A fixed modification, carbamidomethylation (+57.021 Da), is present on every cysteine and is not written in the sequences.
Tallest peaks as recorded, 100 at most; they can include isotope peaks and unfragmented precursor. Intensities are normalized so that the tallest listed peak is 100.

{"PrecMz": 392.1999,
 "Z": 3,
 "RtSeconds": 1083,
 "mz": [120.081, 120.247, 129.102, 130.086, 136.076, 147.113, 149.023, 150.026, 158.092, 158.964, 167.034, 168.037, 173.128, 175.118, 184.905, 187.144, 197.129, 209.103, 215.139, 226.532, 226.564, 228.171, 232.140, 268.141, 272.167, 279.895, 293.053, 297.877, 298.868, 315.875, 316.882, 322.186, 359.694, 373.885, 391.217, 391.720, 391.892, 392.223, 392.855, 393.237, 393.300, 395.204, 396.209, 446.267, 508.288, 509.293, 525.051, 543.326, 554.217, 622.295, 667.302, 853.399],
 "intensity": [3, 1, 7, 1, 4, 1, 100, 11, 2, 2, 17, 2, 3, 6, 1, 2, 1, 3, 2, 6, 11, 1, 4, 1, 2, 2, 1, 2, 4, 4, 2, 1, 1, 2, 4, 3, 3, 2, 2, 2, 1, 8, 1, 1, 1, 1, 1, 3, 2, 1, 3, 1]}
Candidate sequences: {"IAHSEEIYGR": 0.90}
Molecular formula: C51H79N15O17
Monoisotopic mass: 1173.5778 Da
Precursor error: +0.0 ppm
Protein: Methyltransferase domain-containing protein (FOMPIDRAFT_1025528, S8FBW1)
Fragment matches:
175.118  y1 +R
232.140  y2 +G
395.204  y3 +Y
508.288  y4 +I
853.399  y7 +SEE
322.186  b3 +IAH
667.302  b6 +SEE
158.092  y1-NH3
136.076  imm(Y)
396.209  y3 isotope
509.293  y4 isotope

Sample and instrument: The biological source of the sample is Fomitopsis pinicola. Protein digestion was performed with trypsin. Source instrument: Orbitrap Exploris 480.